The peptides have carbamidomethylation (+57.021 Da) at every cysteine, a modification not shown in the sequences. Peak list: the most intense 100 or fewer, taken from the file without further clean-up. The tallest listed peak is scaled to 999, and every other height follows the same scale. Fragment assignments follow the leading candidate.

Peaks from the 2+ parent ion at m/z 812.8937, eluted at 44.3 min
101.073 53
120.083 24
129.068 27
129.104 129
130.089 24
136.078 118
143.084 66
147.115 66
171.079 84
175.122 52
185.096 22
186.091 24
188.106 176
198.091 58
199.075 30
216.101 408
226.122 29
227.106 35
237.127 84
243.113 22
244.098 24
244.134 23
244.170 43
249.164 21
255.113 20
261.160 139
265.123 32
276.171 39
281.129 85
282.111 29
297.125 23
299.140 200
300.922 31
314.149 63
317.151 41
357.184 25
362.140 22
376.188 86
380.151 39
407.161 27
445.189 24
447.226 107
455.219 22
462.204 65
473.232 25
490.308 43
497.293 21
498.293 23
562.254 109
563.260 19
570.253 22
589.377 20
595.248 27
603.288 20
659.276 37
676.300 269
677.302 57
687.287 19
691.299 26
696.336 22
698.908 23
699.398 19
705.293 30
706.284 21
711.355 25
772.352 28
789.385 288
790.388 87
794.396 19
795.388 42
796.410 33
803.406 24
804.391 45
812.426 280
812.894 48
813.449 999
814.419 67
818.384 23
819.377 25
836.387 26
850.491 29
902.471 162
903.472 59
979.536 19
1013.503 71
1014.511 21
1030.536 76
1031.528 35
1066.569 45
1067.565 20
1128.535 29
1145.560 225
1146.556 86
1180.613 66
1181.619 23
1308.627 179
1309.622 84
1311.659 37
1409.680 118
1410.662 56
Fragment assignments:
| m/z | ion |
|---|---|
| 147.115 | y1 |
| 261.160 | y2 |
| 376.188 | y3 |
| 447.226 | y4 |
| 562.254 | y5 |
| 676.300 | y6 |
| 789.385 | y7 |
| 902.471 | y8 |
| 1030.536 | y9 |
| 1145.560 | y10 |
| 1308.627 | y11 |
| 1409.680 | y12 |
| 216.101 | b2 |
| 317.151 | b3 |
| 595.248 | b5 |
| 836.387 | b7 |
| 129.104 | y1-H2O |
| 130.089 | y1-NH3 |
| 244.134 | y2-NH3 |
| 659.276 | y6-NH3 |
| 772.352 | y7-NH3 |
| 1013.503 | y9-NH3 |
| 1128.535 | y10-NH3 |
| 696.336 | y12-H2O^2 |
| 198.091 | b2-H2O |
| 199.075 | b2-NH3 |
| 299.140 | b3-H2O |
| 462.204 | b4-H2O |
| 705.293 | b6-H2O |
| 706.284 | b6-NH3 |
| 818.384 | b7-H2O |
| 188.106 | a2 |
| 812.894 | prec^2 |
| 237.127 | internal TY-CO |
| 244.098 | internal DQ |
| 265.123 | internal TY |
| 357.184 | internal DQL |
| 362.140 | internal TYD-H2O |
| 380.151 | internal TYD |
| 407.161 | internal YDQ |
| 101.073 | immonium Q |
| 136.078 | immonium Y |
| 563.260 | y5+i |
| 677.302 | y6+i |
| 790.388 | y7+i |
| 903.472 | y8+i |
| 1014.511 | y9-NH3+i |
| 1146.556 | y10+i |
| 1309.622 | y11+i |
Putative IDs:
1. NTTYDQLLNDADNK (prob. 0.90)
PTMs: none; Monoisotopic mass: 1623.7376 Da; Precursor error: +21.7 ppm; Matched intensity: 59%; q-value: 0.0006; Precursor neutral mass: 1623.773 Da; Residues whose order the peaks leave open: N1-T2
Probably mixed in: ANQMNSENFVTITR/2 at m/z 812.90, with y1 175.122, b2 186.091, y2 276.171, b3 314.149, y4 490.308, y5 589.377, y7 850.491, y8 979.536, y9 1066.569, y10 1180.613, y11 1311.659

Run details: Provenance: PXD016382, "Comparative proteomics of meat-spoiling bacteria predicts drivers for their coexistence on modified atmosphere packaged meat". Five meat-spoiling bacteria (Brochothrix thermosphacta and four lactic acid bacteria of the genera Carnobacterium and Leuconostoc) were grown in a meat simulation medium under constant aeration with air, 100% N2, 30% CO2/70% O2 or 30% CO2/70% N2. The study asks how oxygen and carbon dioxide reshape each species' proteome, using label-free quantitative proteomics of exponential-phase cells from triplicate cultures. Proteolysis was carried out with trypsin. Which instrument and fragmentation? Q Exactive HF-X and HCD.